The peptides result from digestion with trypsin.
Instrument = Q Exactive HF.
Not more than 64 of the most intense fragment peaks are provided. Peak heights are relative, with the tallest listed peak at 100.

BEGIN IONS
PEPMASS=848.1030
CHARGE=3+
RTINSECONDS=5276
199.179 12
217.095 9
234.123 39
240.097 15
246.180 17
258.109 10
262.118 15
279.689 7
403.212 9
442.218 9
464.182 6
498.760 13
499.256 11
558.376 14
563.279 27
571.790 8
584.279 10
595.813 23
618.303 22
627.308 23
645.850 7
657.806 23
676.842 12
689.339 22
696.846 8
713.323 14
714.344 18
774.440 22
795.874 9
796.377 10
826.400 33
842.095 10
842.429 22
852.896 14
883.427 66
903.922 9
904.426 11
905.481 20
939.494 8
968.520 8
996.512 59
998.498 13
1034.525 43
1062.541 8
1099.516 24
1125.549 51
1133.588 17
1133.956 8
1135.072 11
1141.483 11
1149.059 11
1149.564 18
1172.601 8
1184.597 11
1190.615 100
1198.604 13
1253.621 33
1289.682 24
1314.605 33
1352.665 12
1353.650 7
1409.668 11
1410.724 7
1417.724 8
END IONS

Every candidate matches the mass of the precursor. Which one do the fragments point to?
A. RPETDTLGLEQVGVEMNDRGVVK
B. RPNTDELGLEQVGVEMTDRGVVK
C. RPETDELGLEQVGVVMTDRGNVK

B
Counting the matched b and y ions gives 6 for A, 27 for B and 3 for C.

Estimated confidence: high, 99%
Ion assignments:
1190.615  y11
883.427  b8
996.512  b9
1125.549  b10
1034.525  y9
826.400  b7
1253.621  b11
563.279  b10++
1099.516  b20++
1289.682  y12
595.813  y11++
627.308  b11++
774.440  y7
842.429  prec-NH3+++
618.303  b11-H2O++
905.481  y8
1149.564  b21++ isotope
1133.588  y10
246.180  y2
240.097  EQ-H2O internal
558.376  y5
713.323  b6
498.760  b9++
1198.604  b22++
676.842  b12++
1352.665  b12
1149.059  b21++
1184.597  y22-H2O++
842.095  prec-H2O+++
584.279  b5
258.109  EQ internal
442.218  b8++
1417.724  y13
1172.601  y11-H2O
696.846  b13-NH3++
279.689  y5++